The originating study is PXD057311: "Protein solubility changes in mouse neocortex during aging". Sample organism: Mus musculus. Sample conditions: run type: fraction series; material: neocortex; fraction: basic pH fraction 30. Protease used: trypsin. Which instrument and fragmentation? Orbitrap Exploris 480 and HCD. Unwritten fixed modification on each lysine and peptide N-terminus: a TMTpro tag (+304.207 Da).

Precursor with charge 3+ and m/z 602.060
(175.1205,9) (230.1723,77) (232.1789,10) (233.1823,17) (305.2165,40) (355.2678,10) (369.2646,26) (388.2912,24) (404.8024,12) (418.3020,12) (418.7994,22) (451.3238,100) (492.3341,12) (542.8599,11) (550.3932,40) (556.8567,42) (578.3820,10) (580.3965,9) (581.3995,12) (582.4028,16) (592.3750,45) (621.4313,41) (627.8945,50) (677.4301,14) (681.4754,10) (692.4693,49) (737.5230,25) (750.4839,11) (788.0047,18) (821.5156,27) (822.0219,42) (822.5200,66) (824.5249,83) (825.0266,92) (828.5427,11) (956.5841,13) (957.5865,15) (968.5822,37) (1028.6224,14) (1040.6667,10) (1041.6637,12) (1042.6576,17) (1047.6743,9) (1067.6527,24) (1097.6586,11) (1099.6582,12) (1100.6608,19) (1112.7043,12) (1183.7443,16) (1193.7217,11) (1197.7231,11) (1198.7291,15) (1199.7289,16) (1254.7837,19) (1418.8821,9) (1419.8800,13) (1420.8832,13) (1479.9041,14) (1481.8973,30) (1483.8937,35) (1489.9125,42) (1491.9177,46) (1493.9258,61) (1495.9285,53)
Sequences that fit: {"KVFEAAVK": "99%"}
Modified residues: only the fixed ones | Elemental formula: C66[13C]21H145N13[15N]6O20 | Monoisotopic mass: 1803.1440 Da | From protein: Beta-secretase 1 (Bace1, P56818) | Measured neutral mass: 1803.158 Da
Peak assignments: intact tag at 305.2165; b1(2+) at 369.2646; b2(2+) at 418.7994; y1 at 451.3238; b3(2+) at 492.3341; y2 at 550.3932; b4(2+) at 556.8567; b5(2+) at 592.3750; y3 at 621.4313; b6(2+) at 627.8945; b7(2+) at 677.4301; y4 at 692.4693; b1 at 737.5230; y5 at 821.5156; y6 at 968.5822; y7 at 1067.6527; b4 at 1112.7043; b5 at 1183.7443; b6 at 1254.7837